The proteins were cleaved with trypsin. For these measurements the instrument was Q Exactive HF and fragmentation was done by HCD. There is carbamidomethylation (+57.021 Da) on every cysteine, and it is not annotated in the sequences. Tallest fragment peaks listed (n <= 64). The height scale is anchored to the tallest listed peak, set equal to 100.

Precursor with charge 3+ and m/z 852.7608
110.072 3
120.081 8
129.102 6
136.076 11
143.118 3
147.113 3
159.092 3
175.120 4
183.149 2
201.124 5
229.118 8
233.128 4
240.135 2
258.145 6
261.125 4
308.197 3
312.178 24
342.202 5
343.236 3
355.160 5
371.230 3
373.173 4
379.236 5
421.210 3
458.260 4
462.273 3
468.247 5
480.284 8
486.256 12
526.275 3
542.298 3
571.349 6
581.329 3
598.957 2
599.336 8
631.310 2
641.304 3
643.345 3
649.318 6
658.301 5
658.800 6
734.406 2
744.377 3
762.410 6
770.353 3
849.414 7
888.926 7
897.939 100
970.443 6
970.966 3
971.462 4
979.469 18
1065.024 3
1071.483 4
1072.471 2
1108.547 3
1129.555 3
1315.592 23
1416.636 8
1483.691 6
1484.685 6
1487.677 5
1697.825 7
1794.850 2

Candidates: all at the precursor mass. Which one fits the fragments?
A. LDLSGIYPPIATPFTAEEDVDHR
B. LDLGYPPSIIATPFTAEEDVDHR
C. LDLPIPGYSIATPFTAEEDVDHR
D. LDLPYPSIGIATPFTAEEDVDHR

The answer is LDLSGIYPPIATPFTAEEDVDHR, option A. Matching the b and y ions to the spectrum gives 20 for A, 12 for B, 12 for C and 12 for D.

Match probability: 99%
What each peak is: imm(H) = 110.072; imm(F) = 120.081; imm(Y) = 136.076; y1 = 175.120; a2 = 201.124; b2 = 229.118; internal-YP-CO = 233.128; internal-LSG-H2O = 240.135; internal-LSG = 258.145; internal-YP = 261.125; internal-PPI = 308.197; y2 = 312.178; b3 = 342.202; internal-LSGI = 371.230; internal-DLSG = 373.173; internal-PPIA = 379.236; internal-SGIY = 421.210; a5 = 458.260; b5-H2O = 468.247; internal-PPIAT = 480.284; b5 = 486.256; y4 = 526.275; a6 = 571.349; b6-H2O = 581.329; b6 = 599.336; y5 = 641.304; y11^2 = 658.301; y11^2 M+1 = 658.800; a7 = 734.406; b7 = 762.410; y6 = 770.353; y15^2 = 849.414; y16-H2O^2 = 888.926; y16^2 = 897.939; y17-NH3^2 = 970.966; y17-NH3^2 M+1 = 971.462; y17^2 = 979.469; y9 = 1071.483; y11 = 1315.592; y12 = 1416.636; y13 = 1487.677; y15 = 1697.825; y16 = 1794.850